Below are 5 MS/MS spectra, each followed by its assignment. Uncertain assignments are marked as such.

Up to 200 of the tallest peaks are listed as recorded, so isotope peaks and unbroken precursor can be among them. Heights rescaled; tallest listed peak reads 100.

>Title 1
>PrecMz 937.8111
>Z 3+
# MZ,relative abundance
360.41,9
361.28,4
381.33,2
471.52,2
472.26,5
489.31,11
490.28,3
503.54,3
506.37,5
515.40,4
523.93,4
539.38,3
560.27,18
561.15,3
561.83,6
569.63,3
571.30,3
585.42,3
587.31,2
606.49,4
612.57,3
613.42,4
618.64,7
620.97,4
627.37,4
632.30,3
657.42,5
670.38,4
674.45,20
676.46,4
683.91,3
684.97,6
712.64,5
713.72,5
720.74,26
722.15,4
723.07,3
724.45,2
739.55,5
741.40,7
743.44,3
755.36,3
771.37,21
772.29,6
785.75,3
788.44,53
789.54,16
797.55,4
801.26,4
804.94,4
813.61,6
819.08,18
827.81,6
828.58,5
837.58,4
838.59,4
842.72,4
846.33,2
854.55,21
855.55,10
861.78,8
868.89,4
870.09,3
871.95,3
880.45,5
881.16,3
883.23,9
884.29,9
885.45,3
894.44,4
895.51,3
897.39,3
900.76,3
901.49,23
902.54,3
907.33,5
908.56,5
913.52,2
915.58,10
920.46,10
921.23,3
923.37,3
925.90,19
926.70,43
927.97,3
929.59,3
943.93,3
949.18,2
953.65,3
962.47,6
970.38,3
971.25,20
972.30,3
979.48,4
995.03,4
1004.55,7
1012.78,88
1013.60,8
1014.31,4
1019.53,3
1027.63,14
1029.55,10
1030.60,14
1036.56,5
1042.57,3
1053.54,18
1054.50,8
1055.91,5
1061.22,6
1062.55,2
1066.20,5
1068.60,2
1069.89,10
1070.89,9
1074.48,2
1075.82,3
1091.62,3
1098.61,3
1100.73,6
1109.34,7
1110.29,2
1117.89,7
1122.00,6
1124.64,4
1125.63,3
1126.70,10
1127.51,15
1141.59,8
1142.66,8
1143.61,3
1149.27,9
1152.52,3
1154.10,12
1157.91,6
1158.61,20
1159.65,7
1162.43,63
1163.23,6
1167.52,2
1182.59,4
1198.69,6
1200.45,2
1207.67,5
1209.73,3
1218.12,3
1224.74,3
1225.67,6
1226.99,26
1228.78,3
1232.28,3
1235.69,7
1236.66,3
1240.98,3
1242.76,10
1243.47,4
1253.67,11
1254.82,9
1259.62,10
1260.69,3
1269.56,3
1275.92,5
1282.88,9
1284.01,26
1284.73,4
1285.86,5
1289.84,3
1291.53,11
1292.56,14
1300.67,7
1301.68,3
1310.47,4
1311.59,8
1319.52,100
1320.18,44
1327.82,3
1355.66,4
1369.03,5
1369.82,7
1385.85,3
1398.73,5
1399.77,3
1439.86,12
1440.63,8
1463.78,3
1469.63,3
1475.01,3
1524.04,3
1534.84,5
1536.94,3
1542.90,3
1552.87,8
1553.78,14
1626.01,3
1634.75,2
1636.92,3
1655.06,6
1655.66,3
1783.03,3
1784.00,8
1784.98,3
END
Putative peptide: no confident match

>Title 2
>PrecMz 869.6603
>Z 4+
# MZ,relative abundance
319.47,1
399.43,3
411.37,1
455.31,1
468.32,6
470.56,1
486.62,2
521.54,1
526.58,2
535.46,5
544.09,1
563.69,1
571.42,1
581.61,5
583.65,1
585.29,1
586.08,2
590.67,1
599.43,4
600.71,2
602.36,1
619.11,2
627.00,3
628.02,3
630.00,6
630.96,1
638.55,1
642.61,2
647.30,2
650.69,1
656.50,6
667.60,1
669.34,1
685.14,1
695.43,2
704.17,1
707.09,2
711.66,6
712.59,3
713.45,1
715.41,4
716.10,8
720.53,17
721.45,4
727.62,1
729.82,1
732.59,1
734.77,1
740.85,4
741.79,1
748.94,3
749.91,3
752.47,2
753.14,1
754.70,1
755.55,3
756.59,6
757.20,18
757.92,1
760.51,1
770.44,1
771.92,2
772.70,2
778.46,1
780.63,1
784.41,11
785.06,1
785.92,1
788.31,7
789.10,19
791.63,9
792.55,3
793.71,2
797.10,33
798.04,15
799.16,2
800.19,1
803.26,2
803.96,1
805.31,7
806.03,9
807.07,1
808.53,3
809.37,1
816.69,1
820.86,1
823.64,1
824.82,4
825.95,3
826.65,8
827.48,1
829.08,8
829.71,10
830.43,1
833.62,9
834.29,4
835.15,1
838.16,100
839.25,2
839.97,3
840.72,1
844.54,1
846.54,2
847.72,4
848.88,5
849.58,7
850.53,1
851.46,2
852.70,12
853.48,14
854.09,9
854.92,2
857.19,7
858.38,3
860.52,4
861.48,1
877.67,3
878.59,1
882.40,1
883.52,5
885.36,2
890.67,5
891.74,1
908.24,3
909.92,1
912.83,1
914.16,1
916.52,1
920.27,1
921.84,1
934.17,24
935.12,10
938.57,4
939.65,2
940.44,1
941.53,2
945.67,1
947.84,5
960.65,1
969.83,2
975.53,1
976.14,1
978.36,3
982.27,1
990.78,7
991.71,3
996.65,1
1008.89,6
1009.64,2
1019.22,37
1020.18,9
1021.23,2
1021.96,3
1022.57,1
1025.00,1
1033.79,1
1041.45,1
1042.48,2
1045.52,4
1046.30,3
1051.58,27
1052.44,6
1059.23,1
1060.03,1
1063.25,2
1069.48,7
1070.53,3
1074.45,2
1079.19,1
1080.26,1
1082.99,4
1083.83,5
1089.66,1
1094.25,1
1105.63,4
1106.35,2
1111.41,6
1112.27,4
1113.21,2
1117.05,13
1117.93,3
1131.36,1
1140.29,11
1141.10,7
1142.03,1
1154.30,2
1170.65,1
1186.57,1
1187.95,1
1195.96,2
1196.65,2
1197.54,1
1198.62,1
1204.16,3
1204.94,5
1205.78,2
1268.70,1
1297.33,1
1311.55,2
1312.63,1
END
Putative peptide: no confident match

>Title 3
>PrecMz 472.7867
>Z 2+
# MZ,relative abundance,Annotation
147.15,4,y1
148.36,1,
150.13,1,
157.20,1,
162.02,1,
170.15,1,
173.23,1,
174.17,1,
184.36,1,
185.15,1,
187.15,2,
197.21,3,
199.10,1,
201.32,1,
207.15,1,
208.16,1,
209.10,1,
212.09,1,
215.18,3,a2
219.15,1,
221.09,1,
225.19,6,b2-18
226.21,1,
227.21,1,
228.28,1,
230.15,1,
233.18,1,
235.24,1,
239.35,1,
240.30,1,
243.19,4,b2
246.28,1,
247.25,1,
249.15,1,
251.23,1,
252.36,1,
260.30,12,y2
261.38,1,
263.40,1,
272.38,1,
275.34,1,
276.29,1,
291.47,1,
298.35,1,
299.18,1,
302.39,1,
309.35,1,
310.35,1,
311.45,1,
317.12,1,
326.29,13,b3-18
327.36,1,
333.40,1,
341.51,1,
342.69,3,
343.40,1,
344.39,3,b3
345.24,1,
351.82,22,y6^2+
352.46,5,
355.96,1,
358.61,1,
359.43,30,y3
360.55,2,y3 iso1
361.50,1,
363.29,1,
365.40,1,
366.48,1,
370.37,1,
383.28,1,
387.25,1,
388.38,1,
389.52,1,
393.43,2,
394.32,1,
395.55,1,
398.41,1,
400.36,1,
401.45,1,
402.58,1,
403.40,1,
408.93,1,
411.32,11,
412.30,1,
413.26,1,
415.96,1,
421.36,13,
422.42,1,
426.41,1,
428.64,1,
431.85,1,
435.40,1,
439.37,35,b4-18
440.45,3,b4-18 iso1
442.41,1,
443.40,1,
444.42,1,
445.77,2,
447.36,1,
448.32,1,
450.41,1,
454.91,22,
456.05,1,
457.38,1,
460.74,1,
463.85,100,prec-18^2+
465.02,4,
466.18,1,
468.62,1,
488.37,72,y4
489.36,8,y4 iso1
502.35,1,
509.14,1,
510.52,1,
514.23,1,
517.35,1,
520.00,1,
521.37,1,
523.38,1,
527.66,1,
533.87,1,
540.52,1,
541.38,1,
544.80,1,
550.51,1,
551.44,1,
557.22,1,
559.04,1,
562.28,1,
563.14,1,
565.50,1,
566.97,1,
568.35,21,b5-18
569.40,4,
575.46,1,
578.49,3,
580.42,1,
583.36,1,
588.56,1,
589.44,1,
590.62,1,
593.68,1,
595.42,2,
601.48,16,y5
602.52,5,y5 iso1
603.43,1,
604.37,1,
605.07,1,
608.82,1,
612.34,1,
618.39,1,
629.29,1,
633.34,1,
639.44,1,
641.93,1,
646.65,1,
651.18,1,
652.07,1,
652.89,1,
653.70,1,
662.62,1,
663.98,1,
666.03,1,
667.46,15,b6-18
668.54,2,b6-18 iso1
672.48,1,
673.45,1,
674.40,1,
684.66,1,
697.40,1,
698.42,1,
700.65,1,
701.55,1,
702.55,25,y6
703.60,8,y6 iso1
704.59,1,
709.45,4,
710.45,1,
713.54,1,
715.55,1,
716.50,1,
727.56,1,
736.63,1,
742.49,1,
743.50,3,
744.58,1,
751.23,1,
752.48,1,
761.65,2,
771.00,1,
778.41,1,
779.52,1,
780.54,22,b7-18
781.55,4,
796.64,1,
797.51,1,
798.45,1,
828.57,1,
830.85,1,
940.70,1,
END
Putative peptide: EITLEVLK [95%]
PTMs: none; Matched intensity: 71%; Residues whose order the peaks leave open: E1-I2

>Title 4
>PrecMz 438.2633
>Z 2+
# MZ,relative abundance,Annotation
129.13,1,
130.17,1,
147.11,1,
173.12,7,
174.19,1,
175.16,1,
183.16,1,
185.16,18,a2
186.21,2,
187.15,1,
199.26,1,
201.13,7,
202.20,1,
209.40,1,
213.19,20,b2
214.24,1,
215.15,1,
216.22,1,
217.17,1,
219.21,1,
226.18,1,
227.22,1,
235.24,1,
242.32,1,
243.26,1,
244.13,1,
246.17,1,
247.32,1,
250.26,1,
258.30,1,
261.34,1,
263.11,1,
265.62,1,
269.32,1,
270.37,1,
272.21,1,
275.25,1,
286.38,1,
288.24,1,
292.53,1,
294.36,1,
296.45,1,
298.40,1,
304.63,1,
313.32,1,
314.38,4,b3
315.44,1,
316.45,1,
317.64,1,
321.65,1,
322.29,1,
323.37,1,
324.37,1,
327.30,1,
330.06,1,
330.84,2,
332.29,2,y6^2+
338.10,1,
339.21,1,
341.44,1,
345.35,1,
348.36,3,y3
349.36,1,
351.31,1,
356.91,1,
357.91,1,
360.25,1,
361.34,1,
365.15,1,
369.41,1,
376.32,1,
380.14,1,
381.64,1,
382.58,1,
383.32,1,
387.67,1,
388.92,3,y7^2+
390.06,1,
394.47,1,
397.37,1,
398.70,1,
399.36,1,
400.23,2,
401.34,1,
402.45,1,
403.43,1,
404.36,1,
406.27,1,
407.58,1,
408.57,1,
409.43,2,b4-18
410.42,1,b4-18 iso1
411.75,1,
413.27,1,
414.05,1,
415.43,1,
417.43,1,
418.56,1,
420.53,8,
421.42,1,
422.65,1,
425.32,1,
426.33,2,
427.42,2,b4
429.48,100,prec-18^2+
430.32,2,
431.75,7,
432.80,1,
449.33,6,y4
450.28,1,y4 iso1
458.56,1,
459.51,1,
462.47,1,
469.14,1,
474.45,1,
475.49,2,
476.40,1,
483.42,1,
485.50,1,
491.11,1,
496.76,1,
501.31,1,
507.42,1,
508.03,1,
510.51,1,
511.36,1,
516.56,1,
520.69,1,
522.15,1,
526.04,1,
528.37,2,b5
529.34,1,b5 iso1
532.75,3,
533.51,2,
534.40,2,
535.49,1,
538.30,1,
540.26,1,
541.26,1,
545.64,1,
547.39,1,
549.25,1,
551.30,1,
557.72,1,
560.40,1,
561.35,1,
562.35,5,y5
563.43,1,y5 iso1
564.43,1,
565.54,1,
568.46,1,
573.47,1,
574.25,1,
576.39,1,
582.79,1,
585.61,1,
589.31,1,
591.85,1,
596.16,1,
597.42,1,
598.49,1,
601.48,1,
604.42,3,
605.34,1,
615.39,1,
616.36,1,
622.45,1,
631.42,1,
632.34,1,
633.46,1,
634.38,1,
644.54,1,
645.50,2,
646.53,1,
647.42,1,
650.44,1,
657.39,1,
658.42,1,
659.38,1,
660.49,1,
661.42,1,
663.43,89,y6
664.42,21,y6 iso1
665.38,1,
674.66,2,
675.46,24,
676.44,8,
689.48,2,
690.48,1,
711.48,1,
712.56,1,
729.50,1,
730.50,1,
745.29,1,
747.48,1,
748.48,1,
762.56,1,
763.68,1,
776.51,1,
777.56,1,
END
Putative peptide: VITLTSNK [85%] / something else [15%]
PTMs: none; Matched intensity: 63%; Residues whose order the peaks leave open: S6-K8

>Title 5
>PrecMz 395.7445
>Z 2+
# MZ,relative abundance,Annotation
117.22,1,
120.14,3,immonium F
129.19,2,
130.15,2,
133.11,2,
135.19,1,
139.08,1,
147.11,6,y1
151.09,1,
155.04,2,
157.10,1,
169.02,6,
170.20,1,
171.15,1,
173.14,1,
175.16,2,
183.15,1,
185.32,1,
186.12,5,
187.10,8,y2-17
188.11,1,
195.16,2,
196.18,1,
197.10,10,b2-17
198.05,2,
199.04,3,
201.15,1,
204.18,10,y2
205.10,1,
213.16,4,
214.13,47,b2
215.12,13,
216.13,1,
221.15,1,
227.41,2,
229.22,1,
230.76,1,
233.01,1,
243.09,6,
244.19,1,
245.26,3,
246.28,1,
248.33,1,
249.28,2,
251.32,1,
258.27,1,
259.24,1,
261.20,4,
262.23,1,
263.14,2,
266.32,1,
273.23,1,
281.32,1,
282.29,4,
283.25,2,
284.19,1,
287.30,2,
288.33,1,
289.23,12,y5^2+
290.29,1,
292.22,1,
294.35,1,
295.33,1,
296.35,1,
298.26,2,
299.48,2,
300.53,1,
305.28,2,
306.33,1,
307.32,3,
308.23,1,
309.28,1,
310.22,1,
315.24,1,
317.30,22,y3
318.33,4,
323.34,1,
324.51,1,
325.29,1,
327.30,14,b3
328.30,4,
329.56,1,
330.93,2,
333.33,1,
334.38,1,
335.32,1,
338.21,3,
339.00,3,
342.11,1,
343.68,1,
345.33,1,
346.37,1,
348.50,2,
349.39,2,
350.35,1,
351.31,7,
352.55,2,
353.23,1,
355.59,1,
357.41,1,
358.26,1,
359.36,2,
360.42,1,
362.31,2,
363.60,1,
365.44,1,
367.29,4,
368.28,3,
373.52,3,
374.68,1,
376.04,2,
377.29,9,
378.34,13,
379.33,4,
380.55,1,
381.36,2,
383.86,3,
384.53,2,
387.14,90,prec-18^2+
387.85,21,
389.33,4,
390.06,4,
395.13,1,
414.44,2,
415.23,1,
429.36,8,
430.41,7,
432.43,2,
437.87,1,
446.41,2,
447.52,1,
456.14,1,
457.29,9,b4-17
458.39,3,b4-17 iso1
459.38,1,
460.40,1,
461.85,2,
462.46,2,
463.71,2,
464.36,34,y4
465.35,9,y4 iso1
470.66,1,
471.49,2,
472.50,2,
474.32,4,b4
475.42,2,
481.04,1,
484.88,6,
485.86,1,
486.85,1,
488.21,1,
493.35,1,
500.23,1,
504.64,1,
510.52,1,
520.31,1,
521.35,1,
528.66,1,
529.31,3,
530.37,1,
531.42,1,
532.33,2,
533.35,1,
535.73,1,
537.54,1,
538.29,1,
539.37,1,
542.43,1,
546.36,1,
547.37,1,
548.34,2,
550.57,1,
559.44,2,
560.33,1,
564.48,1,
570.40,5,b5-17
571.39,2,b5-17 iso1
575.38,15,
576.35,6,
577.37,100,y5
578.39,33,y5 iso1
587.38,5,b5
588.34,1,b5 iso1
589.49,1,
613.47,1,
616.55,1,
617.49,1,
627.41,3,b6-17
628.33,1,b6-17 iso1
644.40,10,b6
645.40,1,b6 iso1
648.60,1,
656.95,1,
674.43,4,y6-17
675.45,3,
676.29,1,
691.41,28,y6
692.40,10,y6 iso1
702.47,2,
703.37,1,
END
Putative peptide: VNLFLGK [95%]
PTMs: none; Matched intensity: 58%; Residues whose order the peaks leave open: none

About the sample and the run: The study's record names Bathymodiolus thermophilus and Bathymodiolus azoricus. Sample conditions: material: gill tissue. Proteolysis: trypsin. Fragments were measured at unit resolution, so match them within 0.5 m/z.